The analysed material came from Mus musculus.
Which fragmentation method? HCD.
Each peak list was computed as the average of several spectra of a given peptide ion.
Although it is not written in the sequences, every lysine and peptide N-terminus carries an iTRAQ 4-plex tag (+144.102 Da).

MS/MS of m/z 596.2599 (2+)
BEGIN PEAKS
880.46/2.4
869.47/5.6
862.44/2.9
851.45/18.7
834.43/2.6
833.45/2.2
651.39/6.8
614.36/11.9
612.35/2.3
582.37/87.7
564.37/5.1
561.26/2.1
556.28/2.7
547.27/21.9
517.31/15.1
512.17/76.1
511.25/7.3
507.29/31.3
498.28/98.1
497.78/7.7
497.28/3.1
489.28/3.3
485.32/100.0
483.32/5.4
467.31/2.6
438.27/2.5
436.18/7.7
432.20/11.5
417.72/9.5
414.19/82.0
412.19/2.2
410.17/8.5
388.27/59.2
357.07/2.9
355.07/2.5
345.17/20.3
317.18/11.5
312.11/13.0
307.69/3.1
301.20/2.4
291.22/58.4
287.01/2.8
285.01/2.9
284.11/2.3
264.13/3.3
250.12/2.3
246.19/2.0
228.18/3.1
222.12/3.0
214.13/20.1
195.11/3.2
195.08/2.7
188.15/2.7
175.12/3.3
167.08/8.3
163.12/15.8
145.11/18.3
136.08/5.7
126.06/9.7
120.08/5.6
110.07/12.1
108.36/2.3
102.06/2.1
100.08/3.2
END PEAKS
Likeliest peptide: S[Phospho]MS[Phospho]PPPK [high, 99%]
Modifications: phosphorylation on S1 and phosphorylation on S3
Matched intensity: 51%
Backbone bonds with an ion: 5 of 6
Protein: Serine/arginine-rich splicing factor 6 (Srsf6, Q3TWW8)
Protein positions: 314-320
Order not shown by the fragments: M2-S3
Explained peaks:
145.11	cleaved tag
195.11	internal PP
284.11	a1
291.22	y1
312.11	b1
345.17	b2-H3PO4
388.27	y2
432.20	y6-NH3++
467.31	y3-H2O
485.32	y3
512.17	b3-H3PO4
547.27	prec-H3PO4++
564.37	y4-H2O
582.37	y4
651.39	y5-H3PO4